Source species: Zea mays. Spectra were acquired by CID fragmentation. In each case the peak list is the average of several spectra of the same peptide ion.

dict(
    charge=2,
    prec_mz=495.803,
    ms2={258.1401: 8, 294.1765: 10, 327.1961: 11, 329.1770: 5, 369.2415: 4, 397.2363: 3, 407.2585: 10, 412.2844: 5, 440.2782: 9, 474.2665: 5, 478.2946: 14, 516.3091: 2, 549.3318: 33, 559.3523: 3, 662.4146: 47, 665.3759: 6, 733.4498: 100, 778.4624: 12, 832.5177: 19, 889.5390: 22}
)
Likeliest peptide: TGVALAALFK, probability 99%
Mods: none
Calculated mass: 989.5910 Da
Explained intensity: 87%
Order not fixed by the main ion series: F9-K10
Peak labels:
mz,ion
294.1765,y2+
407.2585,y3+
478.2946,y4+
549.3318,y5+
662.4146,y6+
733.4498,y7+
832.5177,y8+
889.5390,y9+
258.1401,b3+
329.1770,b4+
327.1961,internal ALAA
369.2415,internal LAAL